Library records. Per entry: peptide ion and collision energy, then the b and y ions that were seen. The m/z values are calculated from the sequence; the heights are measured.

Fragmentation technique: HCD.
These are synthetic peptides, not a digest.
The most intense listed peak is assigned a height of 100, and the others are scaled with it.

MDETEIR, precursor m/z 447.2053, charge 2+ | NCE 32
175.119 16 y1
247.075 23 b2
288.203 31 y2
376.117 3 b3
417.246 10 y3
518.293 32 y4
647.336 58 y5
762.363 100 y6

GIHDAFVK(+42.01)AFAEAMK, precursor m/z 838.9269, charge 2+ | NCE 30
147.113 12 y1
278.153 18 y2
308.172 36 b3
349.190 18 y3
423.199 34 b4
478.233 12 y4
491.261 4 b9++
494.236 36 b5
549.270 16 y5
564.795 8 b10++
600.314 4 b11++
641.304 25 b6
664.835 3 b12++
696.339 12 y6
740.373 25 b7
753.874 100 y13++
767.376 24 y7
910.478 17 b8
937.481 38 y8
981.515 17 b9
1036.550 28 y9
1128.584 8 b10
1183.618 39 y10
1199.621 3 b11
1254.655 35 y11
1328.663 4 b12
1369.682 45 y12
1399.700 8 b13

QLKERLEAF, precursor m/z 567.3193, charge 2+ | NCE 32
166.086 43 y1
237.123 20 y2
242.150 5 b2
446.748 15 y7++
449.261 5 b7++
484.780 18 b8++
503.290 5 y8++
635.351 18 y5
764.394 45 y6
892.489 100 y7
897.515 5 b7
968.552 5 b8
1005.573 10 y8

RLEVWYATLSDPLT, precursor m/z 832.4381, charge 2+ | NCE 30
120.066 4 y1
233.150 14 y2
330.202 81 y3
399.235 6 b3
445.229 12 y4
459.745 7 b7++
498.303 11 b4
510.269 7 b8++
532.261 3 y5
610.327 3 b10++
645.345 4 y6
684.383 21 b5
716.367 10 b12++
746.393 3 y7
847.446 21 b6
918.483 31 b7
1019.531 21 b8
1132.615 13 b9
1219.647 17 b10
1334.674 100 b11

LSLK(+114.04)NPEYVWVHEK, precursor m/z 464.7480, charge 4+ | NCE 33
147.113 11 y1
201.123 27 b2
207.111 8 y3++
256.645 2 y4++
276.155 14 y2
314.207 2 b3
349.685 11 y5++
384.224 3 b6++
396.201 39 y9+++
399.219 9 y6++
413.214 79 y3
480.751 10 y7++
512.283 53 y4
545.272 5 y8++
556.345 15 b4
593.798 20 y9++
670.388 14 b5
698.362 100 y5
797.430 34 y6
960.494 25 y7
1089.536 8 y8
1186.589 9 y9

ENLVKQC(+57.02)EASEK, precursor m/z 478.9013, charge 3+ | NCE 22
147.113 2 y1
244.093 6 b2
357.177 2 b3
362.153 4 y6++
363.187 5 y3
426.182 3 y7++
434.225 17 y4
490.229 100 y8++
539.763 54 y9++
563.267 10 y5
596.306 30 y10++
653.327 5 y11++
723.298 6 y6
851.356 3 y7

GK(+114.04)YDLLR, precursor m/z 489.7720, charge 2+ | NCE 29
175.119 10 y1
288.203 6 y2
300.167 11 b2
401.287 14 y3
461.261 23 y6++
463.230 3 b3
516.314 21 y4
679.377 100 y5

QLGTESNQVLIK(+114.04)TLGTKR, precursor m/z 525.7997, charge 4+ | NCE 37
175.119 30 y1
242.150 11 b2
299.171 5 b3
303.214 5 y2
400.219 6 b4
404.262 7 y3
459.280 52 y7++
461.283 60 y4
515.822 51 y8++
529.262 10 b5
572.364 61 y9++
574.367 39 y5
616.294 6 b6
620.350 3 y16+++
621.898 16 y10++
675.415 100 y6
730.337 7 b7
786.465 4 y13++
858.395 5 b8
917.553 64 y7
1030.637 21 y8
1143.721 15 y9
1242.789 2 y10

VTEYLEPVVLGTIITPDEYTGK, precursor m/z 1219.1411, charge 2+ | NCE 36
147.113 4 y1
201.123 16 b2
204.134 10 y2
305.182 27 y3
330.166 22 b3
468.245 21 y4
493.229 12 b4
597.288 25 y5
712.315 6 y6
735.356 4 b6
809.368 100 y7
832.409 3 b7
910.415 40 y8
931.477 2 b8
1023.499 18 y9
1136.583 7 y10
1237.631 5 y11
1294.652 13 y12
1407.737 7 y13
1506.805 4 y14
1702.926 7 y16

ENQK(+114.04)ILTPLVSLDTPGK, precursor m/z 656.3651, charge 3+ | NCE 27
147.113 2 y1
244.093 5 b2
301.187 33 y3
359.193 1 y7++
364.190 2 b5++
372.151 4 b3
402.235 18 y4
408.727 3 y8++
420.732 3 b6++
471.256 6 b7++
513.795 100 y10++
517.262 18 y5
519.783 6 b8++
564.319 17 y11++
576.325 5 b9++
614.289 6 b4
625.859 2 b10++
630.346 21 y6
717.378 98 y7
727.373 14 b5
798.472 10 y14++
816.446 79 y8
840.457 13 b6
929.530 21 y9
941.505 25 b7
1026.583 76 y10
1127.631 9 y11
1151.642 5 b9
1240.715 3 y12

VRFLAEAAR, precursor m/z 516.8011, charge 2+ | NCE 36
175.119 96 y1
246.156 6 y2
256.177 34 b2
294.187 2 b5++
317.193 53 y3
358.708 3 b6++
394.227 2 b7++
403.245 16 b3
446.236 14 y4
467.267 14 y8++
516.329 16 b4
587.366 20 b5
630.357 41 y6
716.409 64 b6
777.425 100 y7
787.446 38 b7
858.483 20 b8

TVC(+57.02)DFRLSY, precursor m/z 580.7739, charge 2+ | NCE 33
182.081 17 y1
201.123 17 b2
269.113 6 y2
390.179 3 b6++
480.716 4 y7++
538.298 4 y4
685.367 45 y5
779.350 8 b6
800.394 24 y6
892.435 1 b7
960.424 100 y7
979.467 3 b8
1059.493 3 y8

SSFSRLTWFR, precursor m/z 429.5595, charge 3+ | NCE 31
175.071 12 b2
175.119 12 y1
305.161 4 y4++
322.187 4 y2
439.753 3 y6++
483.269 42 y7++
508.267 10 y3
556.804 100 y8++
565.273 1 b5
600.320 45 y9++
609.314 9 y4
722.398 7 y5